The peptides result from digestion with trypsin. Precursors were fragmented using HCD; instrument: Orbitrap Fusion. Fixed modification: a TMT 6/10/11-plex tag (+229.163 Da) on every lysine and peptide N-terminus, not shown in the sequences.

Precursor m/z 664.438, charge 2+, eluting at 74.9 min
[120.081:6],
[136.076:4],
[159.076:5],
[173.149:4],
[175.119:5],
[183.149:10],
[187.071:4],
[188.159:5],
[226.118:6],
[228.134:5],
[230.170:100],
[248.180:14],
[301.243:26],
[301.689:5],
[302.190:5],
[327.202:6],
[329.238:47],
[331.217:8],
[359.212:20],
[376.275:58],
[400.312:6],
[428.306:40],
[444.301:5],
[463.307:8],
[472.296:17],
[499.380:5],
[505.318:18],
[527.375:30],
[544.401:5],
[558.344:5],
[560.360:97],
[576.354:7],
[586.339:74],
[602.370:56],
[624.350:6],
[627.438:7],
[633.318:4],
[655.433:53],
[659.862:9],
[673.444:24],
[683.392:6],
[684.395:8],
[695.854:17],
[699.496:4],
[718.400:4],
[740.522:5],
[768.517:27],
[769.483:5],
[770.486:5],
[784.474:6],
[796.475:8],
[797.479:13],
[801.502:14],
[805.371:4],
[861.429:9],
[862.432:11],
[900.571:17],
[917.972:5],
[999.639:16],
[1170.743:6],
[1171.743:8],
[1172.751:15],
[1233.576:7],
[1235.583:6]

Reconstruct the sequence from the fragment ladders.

A precursor at m/z 664.438 with charge 2+ means a neutral mass of 1326.861 Da.

y series read C-terminus first; origin at water plus a proton (19.018):
y1 376.275: +357.257 = K(+229.16)
y2 463.307: +87.032 = S
y3 560.360: +97.053 = P
y4 673.444: +113.084 = L/I
y5 801.502: +128.058 = Q
y6 900.571: +99.069 = V
y7 999.639: +99.068 = V
Intact peptide (MH+) less the final y ion: 328.23 = V with the terminal +229.16

Here is the b series, read from the N-terminus and starting from a proton (1.007):
b1 329.238: +328.231 = V with the terminal +229.16
b2 428.306: +99.068 = V
b3 527.375: +99.069 = V
b4 655.433: +128.058 = Q
b5 768.517: +113.084 = L/I
Step from the final b ion to the whole peptide (MH+ - H2O): 541.34 = a gap (residues unknown)

Assigned peptide VVVQLPSK, theoretical mass 1326.864 Da. The mass differences alone cannot distinguish L from I.

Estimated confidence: 99%
Assigned peaks: 376.275 is y(1), 463.307 is y(2), 560.360 is y(3), 673.444 is y(4), 801.502 is y(5), 900.571 is y(6), 999.639 is y(7), 329.238 is b(1), 428.306 is b(2), 527.375 is b(3), 655.433 is b(4), 768.517 is b(5), 784.474 is y(5)-NH3, 301.243 is a(1), 400.312 is a(2), 499.380 is a(3), 627.438 is a(4), 740.522 is a(5), 228.134 is int(VQ), 327.202 is int(VVQ), 230.170 is cleaved tag